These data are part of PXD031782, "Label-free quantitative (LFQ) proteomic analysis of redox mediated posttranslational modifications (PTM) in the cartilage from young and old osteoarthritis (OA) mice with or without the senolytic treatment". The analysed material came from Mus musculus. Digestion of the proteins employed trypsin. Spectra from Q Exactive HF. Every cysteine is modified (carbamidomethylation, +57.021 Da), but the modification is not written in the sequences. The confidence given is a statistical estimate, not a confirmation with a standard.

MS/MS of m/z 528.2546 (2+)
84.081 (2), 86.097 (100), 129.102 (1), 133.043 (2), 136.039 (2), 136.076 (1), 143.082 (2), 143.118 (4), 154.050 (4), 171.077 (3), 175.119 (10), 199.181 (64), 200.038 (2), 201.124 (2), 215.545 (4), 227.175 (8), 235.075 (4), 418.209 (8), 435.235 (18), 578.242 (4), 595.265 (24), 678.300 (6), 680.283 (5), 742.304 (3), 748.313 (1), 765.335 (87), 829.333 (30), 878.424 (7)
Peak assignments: y1 +R 175.119, y3 +PY 435.235, y4 +C 595.265, y5 +M[Oxidation] 742.304, y6 +S 829.333, b2 +LI 227.175, y3-NH3 418.209, y4-NH3 578.242, y5-CH4SO 678.300, y6-CH4SO 765.335, y7-CH4SO 878.424, a2 199.181, internal-IS 201.124, internal-SM[Oxidation] 235.075, Imm-L/I 86.097, Imm-C(cam) 133.043, Imm-Y 136.076
Candidates:
1. LISM[Oxidation]CPYR, 0.99
PTMs: oxidation on M4
Monoisotopic mass: 1054.4940 Da
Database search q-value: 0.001
Species: Mus musculus
Precursor neutral mass: 1054.495 Da
Peptide ends: one end was not made by the enzyme
Residues whose order the peaks leave open: P6-Y7